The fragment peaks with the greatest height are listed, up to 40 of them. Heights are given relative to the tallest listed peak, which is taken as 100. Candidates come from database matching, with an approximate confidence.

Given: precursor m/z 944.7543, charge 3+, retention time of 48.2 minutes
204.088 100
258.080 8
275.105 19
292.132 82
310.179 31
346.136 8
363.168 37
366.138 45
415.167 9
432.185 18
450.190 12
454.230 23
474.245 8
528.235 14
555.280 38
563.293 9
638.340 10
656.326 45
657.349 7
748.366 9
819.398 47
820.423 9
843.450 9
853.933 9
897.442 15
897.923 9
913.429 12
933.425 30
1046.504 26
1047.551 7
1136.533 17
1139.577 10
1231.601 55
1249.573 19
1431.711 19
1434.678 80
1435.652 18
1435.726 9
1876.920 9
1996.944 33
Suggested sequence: YQASLGQLNYTTGSYK with an N-glycan of about 1038 Da, composition not settled
Estimated probability: 90%
Also possible: none
Measured neutral mass: 2831.241 Da
Marked peaks: 204.088 is ox HexNAc; 292.132 is b2; 1231.601 is y11; 819.398 is y7; 366.138 is ox HexHexNAc; 656.326 is y6; 555.280 is y5; 363.168 is b3; 1996.944 is Y1; 310.179 is y2; 933.425 is y8; 1046.504 is y9; 454.230 is y4; 1431.711 is y13; 275.105 is b2-NH3; 432.185 is b4-H2O; 897.442 is Y0 2+; 450.190 is b4; 748.366 is b7; 563.293 is b5; 843.450 is b8-H2O; 346.136 is b3-NH3

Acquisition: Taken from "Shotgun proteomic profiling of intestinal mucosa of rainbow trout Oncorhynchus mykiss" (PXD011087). The sample derives from Oncorhynchus mykiss. Experimental condition: material: posterior intestinal mucosa; treatment: Yersinia ruckeri biotype 1 (CSF007-82) bath exposure; time: 3 days post exposure; extract: FASP tryptic digest. Protease used: trypsin. The experiment used TripleTOF 5600 as its mass spectrometer.